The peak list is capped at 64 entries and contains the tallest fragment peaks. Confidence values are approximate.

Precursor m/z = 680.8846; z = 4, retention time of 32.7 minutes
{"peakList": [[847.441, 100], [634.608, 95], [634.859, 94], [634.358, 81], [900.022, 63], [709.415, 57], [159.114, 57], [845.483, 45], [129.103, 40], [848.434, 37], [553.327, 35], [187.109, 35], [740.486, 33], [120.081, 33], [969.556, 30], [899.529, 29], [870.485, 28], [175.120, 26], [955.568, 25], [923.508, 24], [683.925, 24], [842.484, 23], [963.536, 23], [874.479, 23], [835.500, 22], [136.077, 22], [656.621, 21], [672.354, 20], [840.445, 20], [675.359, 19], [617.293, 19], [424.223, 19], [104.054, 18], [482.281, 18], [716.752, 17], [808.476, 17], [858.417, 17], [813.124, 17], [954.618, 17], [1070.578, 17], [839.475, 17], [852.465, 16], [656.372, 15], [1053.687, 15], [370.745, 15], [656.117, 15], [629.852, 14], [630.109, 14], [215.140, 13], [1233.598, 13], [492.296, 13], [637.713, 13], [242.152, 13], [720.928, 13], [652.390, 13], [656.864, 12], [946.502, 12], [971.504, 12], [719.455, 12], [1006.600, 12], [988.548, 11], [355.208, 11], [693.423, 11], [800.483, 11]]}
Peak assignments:
ion	m/z
y1	175.120
y6	740.486
y6++	370.745
y8	954.618
y9	1053.687
y12++	683.925
y13++	719.455
y15++	842.484
y17++	955.568
y19+++	716.752
y22+++	813.124
y23+++	845.483
y23++++	634.358
y24+++	874.479
y24++++	656.117
b2	187.109
b5-H2O	424.223
a2	159.114
immonium M	104.054
y23++++ isotope	634.608
y23++++ 2nd isotope	634.859
y24++++ isotope	656.372
y24++++ 2nd isotope	656.621
Match: VSPSAMHTIIDMAGQKVTLPLKINR - 0.99
Mass error: +7.9 ppm; Intensity explained: 44%; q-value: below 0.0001; Precursor neutral mass: 2719.509 Da; Stretches of unproven order: S4-M6, H7-T8, D11-M12, G14-K16, T18-L19, P20-N24
Looks chimeric with: FMGHGVQTLFDVGVAGLHR (3+), giving y5 553.327, y6 652.390, y7 709.415, y9 923.508, y10 1070.578

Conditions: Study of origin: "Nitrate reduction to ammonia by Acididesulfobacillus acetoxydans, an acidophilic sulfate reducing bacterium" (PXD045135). The sample material stems from Acididesulfobacillus acetoxydans. Sample details: strain: DSM 29876; material: cells; medium: anoxic basal medium with glycerol and yeast extract; time: mid-exponential phase; treatment: nitrate as electron acceptor (20 mM nitrate). Digestion was done with trypsin. Acquired on Orbitrap Exploris 480 with HCD.